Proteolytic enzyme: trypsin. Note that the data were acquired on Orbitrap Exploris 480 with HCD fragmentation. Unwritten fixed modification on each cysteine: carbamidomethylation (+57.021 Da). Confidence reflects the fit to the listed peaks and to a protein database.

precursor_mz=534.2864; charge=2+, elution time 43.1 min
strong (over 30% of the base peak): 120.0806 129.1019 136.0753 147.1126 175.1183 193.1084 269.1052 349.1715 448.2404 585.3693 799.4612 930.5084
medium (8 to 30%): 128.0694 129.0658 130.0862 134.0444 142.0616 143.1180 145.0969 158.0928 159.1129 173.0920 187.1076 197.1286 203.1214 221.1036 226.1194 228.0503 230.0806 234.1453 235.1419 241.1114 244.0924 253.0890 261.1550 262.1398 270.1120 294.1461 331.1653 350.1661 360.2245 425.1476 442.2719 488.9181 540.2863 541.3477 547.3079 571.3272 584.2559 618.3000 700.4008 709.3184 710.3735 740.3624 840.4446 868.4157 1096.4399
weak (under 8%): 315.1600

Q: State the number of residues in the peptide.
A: Length: 9 residues.

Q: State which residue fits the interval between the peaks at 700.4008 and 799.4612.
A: Measured gap 99.0604 versus residue mass 99.0684: a match to valine (V).

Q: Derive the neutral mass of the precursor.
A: It is 1066.558 Da, since (m/z − 1.00728) × 2 gives that value.

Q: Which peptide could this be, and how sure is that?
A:
1. HMVDTPVLR - 0.99

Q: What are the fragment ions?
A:
158.0928 y1-NH3
175.1183 y1
241.1114 a2
269.1052 b2
350.1661 b3-H2O
584.2559 b5
585.3693 y5
700.4008 y6
799.4612 y7
930.5084 y8
Further peaks fit a co-eluting peptide: ENIYVVDSK, charge 2, m/z 533.77; its peaks: y1 147.1126, y2 234.1453, b2 244.0924, y3 349.1715, y4 448.2404, y5 547.3079, y6 710.3735